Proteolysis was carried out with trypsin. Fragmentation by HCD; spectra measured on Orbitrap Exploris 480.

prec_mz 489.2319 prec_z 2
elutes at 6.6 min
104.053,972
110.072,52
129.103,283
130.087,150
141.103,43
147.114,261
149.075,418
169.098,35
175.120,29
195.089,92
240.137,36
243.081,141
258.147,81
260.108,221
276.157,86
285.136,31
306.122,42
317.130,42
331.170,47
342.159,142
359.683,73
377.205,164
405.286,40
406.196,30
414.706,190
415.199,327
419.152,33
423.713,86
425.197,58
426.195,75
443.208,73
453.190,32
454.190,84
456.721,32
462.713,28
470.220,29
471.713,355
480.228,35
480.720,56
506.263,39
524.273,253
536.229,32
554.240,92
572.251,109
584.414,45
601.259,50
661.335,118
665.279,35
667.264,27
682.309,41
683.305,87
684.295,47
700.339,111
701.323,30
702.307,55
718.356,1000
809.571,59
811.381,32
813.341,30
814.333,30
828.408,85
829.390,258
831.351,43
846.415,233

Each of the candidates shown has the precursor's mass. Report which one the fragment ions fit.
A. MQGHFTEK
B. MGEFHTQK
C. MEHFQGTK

A: MQGHFTEK. b and y ions with a match: 16 for A, 4 for B and 4 for C.

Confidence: very high, 99%
Assigned peaks:
y1	147.114
y2	276.157
y3	377.205
y4	524.273
y5	661.335
y5²⁺	331.170
y6	718.356
y6²⁺	359.683
y7	846.415
y7²⁺	423.713
b2	260.108
b3	317.130
b4	454.190
b5	601.259
b6	702.307
b7	831.351
y1-H2O	129.103
y1-NH3	130.087
y2-H2O	258.147
y4-H2O	506.263
y6-H2O	700.339
y6-NH3	701.323
y7-H2O	828.408
y7-NH3	829.390
y7-H2O²⁺	414.706
y7-NH3²⁺	415.199
b2-NH3	243.081
b6-H2O	684.295
b7-H2O	813.341
a4	426.195
precursor-H2O²⁺	480.228
precursor-NH3²⁺	480.720
internal GH	195.089
internal HF	285.136
internal GHF	342.159
internal GHFT	443.208
internal QGHF	470.220
immonium M	104.053
immonium H	110.072